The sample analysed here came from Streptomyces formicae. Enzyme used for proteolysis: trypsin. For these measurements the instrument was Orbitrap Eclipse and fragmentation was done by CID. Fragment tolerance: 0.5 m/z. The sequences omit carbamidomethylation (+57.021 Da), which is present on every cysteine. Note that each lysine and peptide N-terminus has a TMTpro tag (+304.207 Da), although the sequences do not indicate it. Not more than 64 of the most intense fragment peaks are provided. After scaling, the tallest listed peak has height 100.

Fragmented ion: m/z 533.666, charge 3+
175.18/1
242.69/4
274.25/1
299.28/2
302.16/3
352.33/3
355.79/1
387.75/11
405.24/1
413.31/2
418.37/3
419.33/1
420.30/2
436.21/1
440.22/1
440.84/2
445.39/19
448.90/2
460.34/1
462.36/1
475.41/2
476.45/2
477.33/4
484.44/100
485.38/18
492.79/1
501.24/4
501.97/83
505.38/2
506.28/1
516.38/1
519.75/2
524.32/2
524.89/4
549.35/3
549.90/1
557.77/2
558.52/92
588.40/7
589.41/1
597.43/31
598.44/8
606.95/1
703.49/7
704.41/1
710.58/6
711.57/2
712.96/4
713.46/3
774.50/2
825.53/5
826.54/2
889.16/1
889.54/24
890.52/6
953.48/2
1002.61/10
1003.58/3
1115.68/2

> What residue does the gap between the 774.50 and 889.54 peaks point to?
For a gap of 115.04, the match is aspartate (D), with residue mass 115.03.

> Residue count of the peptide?
12 residues.

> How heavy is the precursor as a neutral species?
1597.976 Da; that is (m/z − 1.00728) times 3.

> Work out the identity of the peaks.
242.69 -> y4^2, 387.75 -> b5^2, 418.37 -> b1, 445.39 -> b6^2, 448.90 -> y8^2, 484.44 -> y4, 485.38 -> y4+i, 501.97 -> b7^2, 549.35 -> b8-H2O^2, 558.52 -> b8^2, 588.40 -> b3, 589.41 -> b3+i, 597.43 -> y5, 598.44 -> y5+i, 703.49 -> b4, 704.41 -> b4+i, 710.58 -> y6, 711.57 -> y6+i, 712.96 -> b11^2, 774.50 -> b5, 825.53 -> y7, 826.54 -> y7+i, 889.54 -> b6, 890.52 -> b6+i, 1002.61 -> b7, 1003.58 -> b7+i, 1115.68 -> b8

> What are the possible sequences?
LGIDADLLPLVR (99%)

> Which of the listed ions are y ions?
y4, y5, y6, y7 and y8.

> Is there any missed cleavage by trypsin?
No site was missed.

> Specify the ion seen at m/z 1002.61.
The ion observed at m/z 1002.61 is b7. It represents the first 7 residues (LGIDADL), charge 1+.